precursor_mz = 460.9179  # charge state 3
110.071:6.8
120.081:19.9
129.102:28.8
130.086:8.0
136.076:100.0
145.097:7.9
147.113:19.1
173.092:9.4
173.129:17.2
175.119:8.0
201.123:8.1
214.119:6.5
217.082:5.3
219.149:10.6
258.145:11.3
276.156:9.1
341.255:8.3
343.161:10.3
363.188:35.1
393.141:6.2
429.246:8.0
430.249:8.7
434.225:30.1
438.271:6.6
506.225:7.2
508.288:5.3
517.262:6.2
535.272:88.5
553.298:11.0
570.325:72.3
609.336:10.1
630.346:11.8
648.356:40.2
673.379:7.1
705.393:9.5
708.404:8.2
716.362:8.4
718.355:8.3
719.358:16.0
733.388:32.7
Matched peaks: 147.11 = y1 +K; 276.16 = y2 +E; 363.19 = y3 +S; 434.23 = y4 +A; 535.27 = y5 +T; 648.36 = y6 +L; 341.26 = b3 +KVI; 570.33 = b5 +ND; 733.39 = b6 +Y; 553.30 = b10(2+); 129.10 = y1-H2O; 130.09 = y1-NH3; 258.15 = y2-H2O; 173.09 = y3-H2O(2+); 517.26 = y5-H2O; 630.35 = y6-H2O; 438.27 = b4-NH3; 219.15 = b4-H2O(2+); 716.36 = b6-NH3; 705.39 = a6; 217.08 = SE internal; 343.16 = IND internal; 393.14 = NDY internal; 506.23 = INDY internal; 136.08 = imm. Y
Match: KVINDYLTASEK
Estimated confidence: almost certain, 99%
Other candidates: n/a
Mods: none; Matched intensity: 80%; Bonds covered: 8 of 11; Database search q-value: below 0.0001; From protein: Biogenesis of lysosome-related organelles complex 1 subunit 5 (Bloc1s5, Q8R015); Position in protein: 126-137; Organism: Mus musculus; Neutral mass: 1379.732 Da; Order not fixed by the main ion series: K1-I3, N4-D5

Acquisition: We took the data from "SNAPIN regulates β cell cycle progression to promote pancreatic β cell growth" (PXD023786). organism=Mus musculus. Protease for the digest: trypsin. The measurements used Orbitrap Fusion Lumos as the mass spectrometer and HCD for fragmentation.